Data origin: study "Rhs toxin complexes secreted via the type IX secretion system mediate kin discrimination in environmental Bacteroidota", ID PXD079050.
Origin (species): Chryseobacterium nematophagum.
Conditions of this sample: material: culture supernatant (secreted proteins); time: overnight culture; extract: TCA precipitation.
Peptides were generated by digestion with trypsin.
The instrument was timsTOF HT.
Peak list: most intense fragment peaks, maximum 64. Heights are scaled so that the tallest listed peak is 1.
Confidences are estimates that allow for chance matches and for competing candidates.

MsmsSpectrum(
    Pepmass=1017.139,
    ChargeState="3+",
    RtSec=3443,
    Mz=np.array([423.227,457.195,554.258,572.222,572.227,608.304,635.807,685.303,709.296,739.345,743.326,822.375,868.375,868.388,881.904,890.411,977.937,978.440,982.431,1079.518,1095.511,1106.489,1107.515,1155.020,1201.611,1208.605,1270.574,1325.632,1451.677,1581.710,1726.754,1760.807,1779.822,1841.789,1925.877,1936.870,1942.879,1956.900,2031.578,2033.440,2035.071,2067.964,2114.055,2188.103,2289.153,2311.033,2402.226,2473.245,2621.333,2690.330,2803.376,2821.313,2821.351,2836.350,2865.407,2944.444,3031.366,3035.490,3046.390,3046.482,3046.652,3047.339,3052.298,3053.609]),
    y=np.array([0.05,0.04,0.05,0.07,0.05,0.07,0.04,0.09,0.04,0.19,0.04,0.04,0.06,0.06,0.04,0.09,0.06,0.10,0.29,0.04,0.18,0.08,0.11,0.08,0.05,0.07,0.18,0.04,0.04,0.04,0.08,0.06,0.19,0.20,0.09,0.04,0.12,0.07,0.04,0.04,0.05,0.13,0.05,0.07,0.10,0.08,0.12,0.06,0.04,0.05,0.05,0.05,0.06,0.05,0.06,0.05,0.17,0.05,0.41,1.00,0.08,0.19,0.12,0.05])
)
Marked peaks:
423.23 → y3
608.30 → y5
739.35 → y6
868.39 → y7
982.43 → y8
1095.51 → y9
1208.61 → y10
1581.71 → y13
1779.82 → y15
890.41 → y15²⁺
1942.88 → y16
743.33 → b6
1107.52 → b9
554.26 → b9²⁺
1270.57 → b10
1726.75 → b14
1841.79 → b15
977.94 → b16²⁺
2067.96 → b17
2311.03 → b19
881.90 → y15-NH3²⁺
1936.87 → b16-H2O
1079.52 → a9
457.20 → internal PTEE
572.22 → internal PTEED
685.30 → internal PTEEDI
978.44 → b16²⁺ isotope
Candidate: SYYSIEHNIYPTEEDIINEMNAFEK (confidence 99%)
PTMs: none
Bond coverage: 12 of 24
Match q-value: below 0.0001
Source protein: arginine deiminase (D1631_01220, A0A3M7TCR7)
Location: 37-61
Protein's organism: Chryseobacterium nematophagum
Neutral mass: 3048.395 Da
Residues the ladder does not order: S1-E6, H7-I9, P11-T12, N21-A22, F23-K25